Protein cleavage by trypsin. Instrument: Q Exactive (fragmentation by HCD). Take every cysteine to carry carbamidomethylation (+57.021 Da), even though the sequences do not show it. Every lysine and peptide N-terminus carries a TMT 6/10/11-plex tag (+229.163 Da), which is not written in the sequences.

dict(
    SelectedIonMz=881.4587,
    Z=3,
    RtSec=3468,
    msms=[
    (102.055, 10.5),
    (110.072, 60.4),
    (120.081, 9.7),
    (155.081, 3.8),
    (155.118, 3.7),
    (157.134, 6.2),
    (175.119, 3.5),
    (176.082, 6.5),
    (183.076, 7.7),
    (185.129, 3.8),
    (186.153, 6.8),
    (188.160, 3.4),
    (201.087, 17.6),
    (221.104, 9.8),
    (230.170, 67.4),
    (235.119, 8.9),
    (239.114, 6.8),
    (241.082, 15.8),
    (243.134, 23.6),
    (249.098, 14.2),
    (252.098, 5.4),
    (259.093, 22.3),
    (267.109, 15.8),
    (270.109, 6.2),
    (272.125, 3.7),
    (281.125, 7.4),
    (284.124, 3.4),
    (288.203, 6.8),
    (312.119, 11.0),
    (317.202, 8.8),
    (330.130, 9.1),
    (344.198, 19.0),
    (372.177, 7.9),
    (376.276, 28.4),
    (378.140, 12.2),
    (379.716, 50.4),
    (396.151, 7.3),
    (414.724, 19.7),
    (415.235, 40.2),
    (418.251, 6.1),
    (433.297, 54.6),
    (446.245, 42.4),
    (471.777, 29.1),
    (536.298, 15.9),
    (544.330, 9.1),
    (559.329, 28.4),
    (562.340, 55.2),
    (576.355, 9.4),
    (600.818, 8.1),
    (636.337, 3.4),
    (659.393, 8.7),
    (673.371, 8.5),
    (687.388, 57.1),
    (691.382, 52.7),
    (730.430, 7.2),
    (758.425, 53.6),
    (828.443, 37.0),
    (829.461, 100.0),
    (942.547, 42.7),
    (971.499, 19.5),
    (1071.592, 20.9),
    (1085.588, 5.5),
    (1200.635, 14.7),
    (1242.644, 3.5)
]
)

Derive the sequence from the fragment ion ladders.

The 3+ precursor at m/z 881.4587 corresponds to a neutral mass of 2641.354 Da.

y series | from C-terminus | start H2O + H+ (19.018):
y1 376.276: +357.258 = K(+229.16)
y2 433.297: +57.021 = G
y3 562.340: +129.043 = E
y4 691.382: +129.042 = E
y5 828.443: +137.061 = H
y6 971.499: +143.056 = E(+14.02)
y? 1242.644: +271.145 = a mass that would fit D + R
Final y -> MH+: 1399.72 = a gap of unknown composition

b ladder, read from the N-terminal end, beginning with a proton (1.007):
b1 317.202: +316.195 = S with the terminal +229.16
b2 446.245: +129.043 = E
b3 559.329: +113.084 = L/I
b4 687.388: +128.059 = Q
b5 758.425: +71.037 = A
b6 829.461: +71.036 = A
b7 942.547: +113.086 = L/I
b8 1071.592: +129.045 = E
b9 1200.635: +129.043 = E

From b 1200.635, y 1242.644 and the neutral mass: 200.09 = a mass that would fit A + E

Result: SELQAALEE[200.09 Da][271.145 Da]E[Methyl]HEEGK, incomplete where a mass is shown. L = Leu or Ile.

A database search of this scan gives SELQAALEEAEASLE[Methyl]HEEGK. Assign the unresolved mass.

200.09 = AE (calculated 200.080)
271.145 = ASL (calculated 271.153)
Calculated mass 2641.349 Da; observed 2641.354 Da.

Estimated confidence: very likely
Interpreted peaks: imm(E) (102.055), imm(H) (110.072), internal AL-CO (157.134), internal EA-H2O (183.076), internal AL (185.129), internal EA (201.087), whole tag (230.170), internal HE-CO (239.114), internal EE-H2O (241.082), internal EL (243.134), internal HE-H2O (249.098), internal EE (259.093), internal HE (267.109), internal AEA (272.125), internal E[Methyl]H (281.125), internal EEA-H2O (312.119), b1 (317.202), internal EEA (330.130), internal LEE (372.177), y1 (376.276), internal HEE-H2O (378.140), internal HEE (396.151), y5^2 (414.724), a2 (418.251), y2 (433.297), b2 (446.245), y3-H2O (544.330), b3 (559.329), y3 (562.340), a4 (659.393), y4-H2O (673.371), b4 (687.388), y4 (691.382), a5 (730.430), b5 (758.425), y5 (828.443), b6 (829.461), b7 (942.547), y6 (971.499), b8 (1071.592), b9 (1200.635), y9 (1242.644)